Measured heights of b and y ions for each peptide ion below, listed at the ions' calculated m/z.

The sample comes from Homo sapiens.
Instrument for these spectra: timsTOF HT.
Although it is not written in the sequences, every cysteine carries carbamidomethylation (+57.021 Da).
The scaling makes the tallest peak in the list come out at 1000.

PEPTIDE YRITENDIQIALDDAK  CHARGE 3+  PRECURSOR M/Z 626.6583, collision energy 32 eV
218.15 → 115 (y2) | 333.18 → 403 (y3) | 433.26 → 156 (b3) | 446.71 → 205 (b7^2+) | 448.20 → 306 (y4) | 503.25 → 365 (b8^2+) |
534.30 → 181 (b4) | 561.29 → 347 (y5) | 567.28 → 281 (b9^2+) | 632.33 → 1000 (y6) | 663.35 → 229 (b5) | 745.41 → 927 (y7) |
777.39 → 368 (b6) | 873.47 → 434 (y8) | 892.42 → 847 (b7) | 1005.50 → 274 (b8) | 1133.56 → 156 (b9)

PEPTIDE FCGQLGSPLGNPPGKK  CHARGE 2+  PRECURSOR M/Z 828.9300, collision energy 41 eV
308.11 → 549 (b2) | 429.28 → 486 (y4) | 493.19 → 528 (b4) | 526.33 → 218 (y5) | 606.27 → 317 (b5) | 697.40 → 268 (y7) |
750.32 → 662 (b7) | 847.38 → 310 (b8) | 907.54 → 275 (y9) | 960.46 → 239 (b9) | 994.57 → 310 (y10) | 1051.59 → 1000 (y11) |
1131.53 → 352 (b11) | 1164.67 → 232 (y12) | 1292.73 → 183 (y13)

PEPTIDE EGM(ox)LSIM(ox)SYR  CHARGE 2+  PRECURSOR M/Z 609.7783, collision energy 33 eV
334.11 → 322 (b3) | 338.18 → 361 (y2) | 425.21 → 581 (y3) | 534.22 → 156 (b5) | 572.25 → 488 (y4) | 685.33 → 858 (y5) |
772.37 → 1000 (y6) | 885.45 → 527 (y7)

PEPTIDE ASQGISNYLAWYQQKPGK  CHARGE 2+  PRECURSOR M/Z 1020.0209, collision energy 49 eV
301.19 → 561 (y3) | 344.16 → 745 (b4) | 429.28 → 1000 (y4) | 457.24 → 388 (b5) | 557.34 → 377 (y5) | 658.32 → 306 (b7) |
685.40 → 479 (y6) | 821.38 → 398 (b8) | 848.46 → 337 (y7) | 934.46 → 510 (b9) | 1005.50 → 245 (b10) | 1034.54 → 337 (y8) |
1105.58 → 347 (y9) | 1191.58 → 347 (b11) | 1218.66 → 877 (y10) | 1381.73 → 623 (y11) | 1582.80 → 347 (y13)

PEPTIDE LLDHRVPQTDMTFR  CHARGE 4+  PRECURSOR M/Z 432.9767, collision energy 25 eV
322.19 → 380 (y2) | 342.20 → 413 (b3) | 423.24 → 1000 (y3) | 554.28 → 935 (y4) | 588.31 → 793 (b10^2+) | 635.36 → 370 (b5) |
669.30 → 370 (y5) | 734.43 → 717 (b6) | 959.54 → 337 (b8) | 1094.53 → 293 (y9) | 1175.62 → 380 (b10)

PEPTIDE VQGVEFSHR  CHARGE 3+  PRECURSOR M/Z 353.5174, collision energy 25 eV
273.64 → 361 (y4^2+) | 285.16 → 182 (b3) | 312.18 → 277 (y2) | 338.16 → 242 (y5^2+) | 399.21 → 526 (y3) | 513.27 → 179 (b5) |
546.28 → 495 (y4) | 675.32 → 1000 (y5) | 774.39 → 133 (y6) | 831.41 → 295 (y7)

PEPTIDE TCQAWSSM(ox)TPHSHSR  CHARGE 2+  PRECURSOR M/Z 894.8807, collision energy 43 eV
262.09 → 1000 (b2) | 461.18 → 819 (b4) | 486.24 → 745 (y4) | 720.35 → 755 (y6) | 968.44 → 351 (y8) | 1142.50 → 500 (y10) |
1328.58 → 458 (y11) | 1399.62 → 394 (y12)

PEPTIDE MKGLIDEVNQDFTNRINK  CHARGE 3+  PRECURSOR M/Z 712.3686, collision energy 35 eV
260.14 → 227 (b2) | 317.16 → 221 (b3) | 430.25 → 195 (b4) | 446.75 → 448 (y7^2+) | 530.34 → 390 (y4) | 543.33 → 344 (b5) |
564.79 → 584 (b10^2+) | 568.30 → 428 (y9^2+) | 622.30 → 584 (b11^2+) | 625.32 → 591 (y10^2+) | 644.38 → 435 (y5) | 658.36 → 214 (b6) |
674.85 → 1000 (y11^2+) | 739.37 → 448 (y12^2+) | 745.43 → 234 (y6) | 787.40 → 318 (b7) | 796.89 → 617 (y13^2+) | 853.43 → 390 (y14^2+) |
886.47 → 234 (b8) | 892.50 → 390 (y7) | 909.97 → 409 (y15^2+) | 938.48 → 948 (y16^2+) | 995.00 → 240 (b17^2+) | 1000.51 → 318 (b9) |
1002.53 → 812 (y17^2+) | 1007.53 → 506 (y8) | 1243.60 → 390 (b11) | 1249.63 → 396 (y10) | 1592.77 → 201 (y13)

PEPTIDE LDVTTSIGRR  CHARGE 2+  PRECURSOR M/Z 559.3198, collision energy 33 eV
229.12 → 1000 (b2) | 388.24 → 764 (y3) | 429.23 → 436 (b4) | 588.36 → 655 (y5) | 689.41 → 300 (y6) | 787.42 → 700 (b8) |
790.45 → 691 (y7) | 943.52 → 255 (b9) | 1004.55 → 409 (y9)

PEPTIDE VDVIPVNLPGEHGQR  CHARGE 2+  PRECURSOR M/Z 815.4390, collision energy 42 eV
215.10 → 165 (b2) | 314.17 → 399 (b3) | 360.20 → 379 (y3) | 427.26 → 359 (b4) | 497.26 → 211 (y4) | 524.31 → 177 (b5) |
626.30 → 350 (y5) | 683.32 → 185 (y6) | 737.42 → 205 (b7) | 780.37 → 1000 (y7) | 850.50 → 154 (b8) | 893.46 → 105 (y8) |
1007.50 → 328 (y9) | 1106.57 → 145 (y10) | 1203.62 → 544 (y11) | 1316.71 → 168 (y12)